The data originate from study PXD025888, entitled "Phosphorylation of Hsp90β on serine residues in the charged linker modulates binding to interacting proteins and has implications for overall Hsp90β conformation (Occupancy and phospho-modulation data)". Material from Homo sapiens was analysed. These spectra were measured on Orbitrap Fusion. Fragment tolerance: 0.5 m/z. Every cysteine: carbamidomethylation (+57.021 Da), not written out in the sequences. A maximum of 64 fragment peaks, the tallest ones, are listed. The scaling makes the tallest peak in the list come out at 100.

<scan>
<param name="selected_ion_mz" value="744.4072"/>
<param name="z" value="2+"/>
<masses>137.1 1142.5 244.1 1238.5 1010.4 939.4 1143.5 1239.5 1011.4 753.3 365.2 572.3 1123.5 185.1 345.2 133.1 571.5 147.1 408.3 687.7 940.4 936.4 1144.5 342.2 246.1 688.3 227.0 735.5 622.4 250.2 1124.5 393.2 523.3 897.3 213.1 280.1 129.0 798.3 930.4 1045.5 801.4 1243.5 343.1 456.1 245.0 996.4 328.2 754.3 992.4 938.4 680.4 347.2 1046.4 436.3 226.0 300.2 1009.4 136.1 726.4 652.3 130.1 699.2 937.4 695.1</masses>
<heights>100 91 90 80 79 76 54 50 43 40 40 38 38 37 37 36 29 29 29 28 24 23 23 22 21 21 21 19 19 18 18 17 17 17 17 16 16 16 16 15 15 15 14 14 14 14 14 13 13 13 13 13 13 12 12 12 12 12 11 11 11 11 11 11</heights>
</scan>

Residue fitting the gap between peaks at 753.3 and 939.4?
The gap equals 186.1 and corresponds to tryptophan (W), which has a residue mass of 186.1.

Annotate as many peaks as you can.
- y1, 185.1
- y3, 408.3
- y4, 523.3
- y5, 652.3
- y6, 753.3
- y7, 939.4
- y8, 1010.4
- y9, 1123.5
- y10, 1238.5
- b2, 250.2
- b3, 365.2
- y8-18, 992.4
- b3-18, 347.2
- y6 13C, 754.3
- y7 13C, 940.4
- y8 13C, 1011.4
- y9 13C, 1124.5
- y10 13C, 1239.5

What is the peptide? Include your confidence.
IK[+8.0142]DIAWTEDSK[+8.0142]R[+10.0083]
Match confidence: very high, 99%

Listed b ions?
b2 and b3.

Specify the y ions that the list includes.
y1, y3, y4, y5, y6, y7, y8, y9 and y10.

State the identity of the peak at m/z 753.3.
The ion y6 accounts for m/z 753.3: the last 6 residues (TEDSKR), charge 1+.

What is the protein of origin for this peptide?
WD repeat-containing protein 1 (WDR1, O75083), residues 105 to 116.